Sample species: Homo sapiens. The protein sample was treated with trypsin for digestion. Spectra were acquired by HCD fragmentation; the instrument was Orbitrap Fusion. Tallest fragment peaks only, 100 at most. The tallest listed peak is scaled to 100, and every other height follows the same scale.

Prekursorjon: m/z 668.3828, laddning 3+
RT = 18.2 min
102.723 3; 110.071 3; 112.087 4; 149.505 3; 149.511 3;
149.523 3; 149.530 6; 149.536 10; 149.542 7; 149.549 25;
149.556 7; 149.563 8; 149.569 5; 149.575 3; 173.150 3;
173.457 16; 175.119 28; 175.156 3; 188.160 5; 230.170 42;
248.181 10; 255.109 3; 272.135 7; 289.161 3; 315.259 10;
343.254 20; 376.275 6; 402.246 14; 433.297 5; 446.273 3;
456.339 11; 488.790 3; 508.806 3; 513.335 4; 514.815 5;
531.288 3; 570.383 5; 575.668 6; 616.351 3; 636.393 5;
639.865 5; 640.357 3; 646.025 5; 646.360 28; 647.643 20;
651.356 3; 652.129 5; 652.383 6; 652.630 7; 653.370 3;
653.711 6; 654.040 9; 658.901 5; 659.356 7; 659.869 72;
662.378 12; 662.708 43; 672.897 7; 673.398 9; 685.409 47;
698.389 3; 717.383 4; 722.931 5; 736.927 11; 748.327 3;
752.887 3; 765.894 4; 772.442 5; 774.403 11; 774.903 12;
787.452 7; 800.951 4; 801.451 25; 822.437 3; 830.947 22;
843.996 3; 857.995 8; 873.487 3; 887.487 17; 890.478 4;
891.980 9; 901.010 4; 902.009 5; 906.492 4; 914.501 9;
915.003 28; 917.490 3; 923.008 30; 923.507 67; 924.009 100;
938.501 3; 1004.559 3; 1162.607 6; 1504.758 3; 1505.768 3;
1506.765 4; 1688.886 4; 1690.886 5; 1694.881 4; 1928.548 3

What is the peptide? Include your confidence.
- (tmt)-LINDSTNK(tmt)QELNR [99%]

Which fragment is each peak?
R-NH3 immonium at 112.087 | y1 at 175.119 | intact tag at 230.170 | y2-NH3 at 272.135 | y2 at 289.161 | a1 at 315.259 | b1 at 343.254 | y3 at 402.246 | b2 at 456.339 | y6++ at 508.806 | y4 at 531.288 | b3 at 570.383 | y8++ at 616.351 | y9-NH3++ at 651.356 | y9++ at 659.869 | p-H2O+++ at 662.378 | p-NH3+++ at 662.708 | b8++ at 672.897 | b8++ 13C at 673.398 | b4 at 685.409 | y10++ at 717.383 | b9++ at 736.927 | y11-NH3++ at 765.894 | b5 at 772.442 | y11++ at 774.403 | y11++ 13C at 774.903 | b10++ at 801.451 | y12-NH3++ at 822.437 | y12++ at 830.947 | b11++ at 857.995 | b6 at 873.487 | b12-NH3++ at 906.492

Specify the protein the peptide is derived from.
Protein disulfide-isomerase-like protein of the testis (PDILT, Q8N807), residues 236 to 248.

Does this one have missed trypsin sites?
1 in total, after K8.

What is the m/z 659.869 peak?
m/z 659.869 represents y9++, namely the last 9 residues (STNKQELNR), charge 2+.

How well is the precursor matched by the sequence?
Calculated m/z 668.3810 implies an error of +2.6 ppm.